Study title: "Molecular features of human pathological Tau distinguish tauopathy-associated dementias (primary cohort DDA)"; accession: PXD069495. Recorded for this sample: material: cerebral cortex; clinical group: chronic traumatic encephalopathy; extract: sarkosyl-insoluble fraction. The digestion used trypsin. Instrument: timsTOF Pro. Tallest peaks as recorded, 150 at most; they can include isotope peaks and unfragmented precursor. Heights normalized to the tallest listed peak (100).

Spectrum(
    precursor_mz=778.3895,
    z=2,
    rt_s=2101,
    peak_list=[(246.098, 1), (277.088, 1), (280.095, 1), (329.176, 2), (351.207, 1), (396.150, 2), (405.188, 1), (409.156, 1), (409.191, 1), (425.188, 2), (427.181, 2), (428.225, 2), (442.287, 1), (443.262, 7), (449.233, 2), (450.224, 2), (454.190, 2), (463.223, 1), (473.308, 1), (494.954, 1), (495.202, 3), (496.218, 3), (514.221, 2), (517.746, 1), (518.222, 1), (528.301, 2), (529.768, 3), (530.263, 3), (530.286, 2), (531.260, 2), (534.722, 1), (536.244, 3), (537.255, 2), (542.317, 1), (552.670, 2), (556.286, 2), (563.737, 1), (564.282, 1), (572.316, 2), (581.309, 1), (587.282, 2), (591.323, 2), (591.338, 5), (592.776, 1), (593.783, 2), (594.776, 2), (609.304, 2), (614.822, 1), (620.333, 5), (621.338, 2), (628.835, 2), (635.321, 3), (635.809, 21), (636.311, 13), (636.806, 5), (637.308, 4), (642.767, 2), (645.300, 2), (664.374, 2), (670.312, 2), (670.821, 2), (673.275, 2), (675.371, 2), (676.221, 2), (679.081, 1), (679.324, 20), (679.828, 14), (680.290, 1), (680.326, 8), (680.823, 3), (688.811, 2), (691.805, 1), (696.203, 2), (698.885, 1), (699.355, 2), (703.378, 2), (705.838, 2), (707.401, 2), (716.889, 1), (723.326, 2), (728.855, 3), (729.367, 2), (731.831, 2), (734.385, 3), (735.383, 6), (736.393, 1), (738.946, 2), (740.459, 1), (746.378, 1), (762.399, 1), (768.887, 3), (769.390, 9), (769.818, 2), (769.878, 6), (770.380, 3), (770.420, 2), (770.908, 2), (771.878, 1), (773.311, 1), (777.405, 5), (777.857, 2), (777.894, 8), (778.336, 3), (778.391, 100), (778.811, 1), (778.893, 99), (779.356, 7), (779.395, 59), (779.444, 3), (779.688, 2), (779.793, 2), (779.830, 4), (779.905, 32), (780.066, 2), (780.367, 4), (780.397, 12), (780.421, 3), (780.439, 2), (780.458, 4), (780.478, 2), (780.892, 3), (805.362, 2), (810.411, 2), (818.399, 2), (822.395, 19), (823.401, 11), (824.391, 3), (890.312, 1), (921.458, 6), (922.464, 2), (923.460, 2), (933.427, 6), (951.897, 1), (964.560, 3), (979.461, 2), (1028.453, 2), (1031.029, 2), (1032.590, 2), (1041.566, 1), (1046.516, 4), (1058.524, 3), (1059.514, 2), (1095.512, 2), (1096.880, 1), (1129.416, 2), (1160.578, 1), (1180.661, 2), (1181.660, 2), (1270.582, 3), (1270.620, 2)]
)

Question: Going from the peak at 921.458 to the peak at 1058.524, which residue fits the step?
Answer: Subtraction gives 137.066, which matches the residue mass of histidine (H) (137.059).

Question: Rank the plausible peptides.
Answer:
1) VVSPDHVSDSTVSAR [secure, 99%]

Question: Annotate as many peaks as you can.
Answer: 529.768 -> y_10^2, 587.282 -> y_11^2, 620.333 -> y_6, 621.338 -> y_6 M+1, 635.321 -> b_6, 635.809 -> y_12^2, 636.311 -> y_12^2 M+1, 670.312 -> y_13-H2O^2, 670.821 -> y_13-NH3^2, 679.324 -> y_13^2, 679.828 -> y_13^2 M+1, 680.326 -> y_13^2 M+2, 680.823 -> y_13^2 M+3, 728.855 -> y_14^2, 734.385 -> b_7, 769.390 -> p-H2O^2, 769.878 -> p-NH3^2, 770.380 -> p-NH3^2 M+1, 778.391 -> p^2, 778.893 -> p^2 M+1, 779.395 -> p^2 M+2, 805.362 -> y_8-NH3, 822.395 -> y_8, 823.401 -> y_8 M+1, 921.458 -> y_9, 922.464 -> y_9 M+1, 923.460 -> y_9 M+2, 1058.524 -> y_10, 1270.620 -> y_12

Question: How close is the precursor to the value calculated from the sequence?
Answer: That is an error of +0.4 ppm, since the calculated m/z is 778.3892.

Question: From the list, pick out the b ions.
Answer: b6 and b7.